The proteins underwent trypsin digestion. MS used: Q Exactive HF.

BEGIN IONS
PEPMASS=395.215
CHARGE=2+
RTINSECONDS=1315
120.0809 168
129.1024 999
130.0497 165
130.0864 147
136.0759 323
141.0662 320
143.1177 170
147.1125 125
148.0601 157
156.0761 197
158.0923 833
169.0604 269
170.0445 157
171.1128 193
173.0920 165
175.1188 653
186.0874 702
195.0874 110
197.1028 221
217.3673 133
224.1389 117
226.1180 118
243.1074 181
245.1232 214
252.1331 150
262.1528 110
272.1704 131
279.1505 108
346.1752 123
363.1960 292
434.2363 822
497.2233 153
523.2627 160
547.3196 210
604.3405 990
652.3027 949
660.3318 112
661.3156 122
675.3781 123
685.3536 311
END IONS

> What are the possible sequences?
NAGIATSR
P(correct): 0.99

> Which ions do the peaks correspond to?
175.1188,y1
262.1528,y2
363.1960,y3
434.2363,y4
547.3196,y5
604.3405,y6
675.3781,y7
186.0874,b2
243.1074,b3
245.1232,y2-NH3
346.1752,y3-NH3
169.0604,b2-NH3
158.0923,a2
143.1177,int GI-CO
171.1128,int GI
173.0920,int AT

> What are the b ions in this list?
b2 and b3.

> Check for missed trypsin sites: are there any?
None.

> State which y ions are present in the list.
y1, y2, y3, y4, y5, y6 and y7.

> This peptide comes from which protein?
Catalase B (catB, Q92405, Aspergillus fumigatus), residues 687 to 694 (shared; other genes: 5).